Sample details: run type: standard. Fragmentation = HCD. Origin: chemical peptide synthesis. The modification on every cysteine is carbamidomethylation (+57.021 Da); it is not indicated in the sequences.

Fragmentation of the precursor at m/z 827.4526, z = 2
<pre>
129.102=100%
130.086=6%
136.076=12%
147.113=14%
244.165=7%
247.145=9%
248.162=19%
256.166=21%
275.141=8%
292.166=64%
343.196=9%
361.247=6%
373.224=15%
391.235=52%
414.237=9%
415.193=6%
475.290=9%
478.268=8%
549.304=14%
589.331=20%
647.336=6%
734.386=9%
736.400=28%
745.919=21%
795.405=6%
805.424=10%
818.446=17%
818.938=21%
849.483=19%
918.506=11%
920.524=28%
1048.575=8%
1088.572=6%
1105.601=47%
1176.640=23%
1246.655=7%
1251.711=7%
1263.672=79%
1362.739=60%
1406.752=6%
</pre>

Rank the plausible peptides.
- YKVSAGQALFNNLTK (99%)

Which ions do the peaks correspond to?
147.113 = y1+, 248.162 = y2+, 361.247 = y3+, 475.290 = y4+, 589.331 = y5+, 736.400 = y6+, 849.483 = y7+, 920.524 = y8+, 1048.575 = y9+, 1105.601 = y10+, 1176.640 = y11+, 1263.672 = y12+, 1362.739 = y13+, 745.919 = y14++, 292.166 = b2+, 391.235 = b3+, 478.268 = b4+, 549.304 = b5+, 734.386 = b7+, 805.424 = b8+, 918.506 = b9+, 647.336 = b12++, 1406.752 = b13+, 129.102 = y1-H2O+, 130.086 = y1-NH3+, 1088.572 = y10-NH3+, 1246.655 = y12-NH3+, 275.141 = b2-NH3+, 373.224 = b3-H2O+, 818.446 = parent-H2O++, 818.938 = parent-NH3++, 136.076 = Y immonium